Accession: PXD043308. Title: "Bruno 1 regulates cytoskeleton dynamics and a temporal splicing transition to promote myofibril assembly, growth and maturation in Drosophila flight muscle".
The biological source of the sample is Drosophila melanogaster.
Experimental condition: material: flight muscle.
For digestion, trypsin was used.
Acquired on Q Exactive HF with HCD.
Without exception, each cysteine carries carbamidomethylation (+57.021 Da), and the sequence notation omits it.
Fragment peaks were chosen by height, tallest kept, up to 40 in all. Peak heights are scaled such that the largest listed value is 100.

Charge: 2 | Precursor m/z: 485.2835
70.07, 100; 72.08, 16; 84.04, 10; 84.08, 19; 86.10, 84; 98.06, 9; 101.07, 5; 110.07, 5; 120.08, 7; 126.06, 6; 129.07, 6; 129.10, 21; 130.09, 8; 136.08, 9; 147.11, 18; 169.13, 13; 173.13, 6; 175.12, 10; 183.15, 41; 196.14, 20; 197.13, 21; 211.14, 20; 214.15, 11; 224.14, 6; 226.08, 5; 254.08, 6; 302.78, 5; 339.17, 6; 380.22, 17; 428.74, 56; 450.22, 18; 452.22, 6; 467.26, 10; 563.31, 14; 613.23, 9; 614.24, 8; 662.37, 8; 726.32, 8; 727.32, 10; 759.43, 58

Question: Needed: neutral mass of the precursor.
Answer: M = (m/z − 1.00728) × 2 = 968.552 Da.

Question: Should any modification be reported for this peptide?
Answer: Modifications to report: none.

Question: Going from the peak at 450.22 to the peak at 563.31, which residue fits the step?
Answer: The distance between the peaks is 113.09, which fits the residue mass of leucine or isoleucine (L/I), 113.08.

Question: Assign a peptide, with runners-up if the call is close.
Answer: LPPVITSDK - 0.99

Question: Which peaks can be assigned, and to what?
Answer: 70.07 -> Imm-P; 72.08 -> Imm-V; 84.08 -> Imm-K-NH3; 86.10 -> Imm-L/I; 129.10 -> y1-H2O; 130.09 -> y1-NH3; 147.11 -> y1; 169.13 -> internal PV-CO; 183.15 -> a2; 197.13 -> internal PV; 211.14 -> b2; 380.22 -> y7++; 428.74 -> y8++; 450.22 -> y4; 563.31 -> y5; 662.37 -> y6; 759.43 -> y7

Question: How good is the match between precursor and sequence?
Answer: Error in ppm: -1.9 (calculated m/z 485.2844).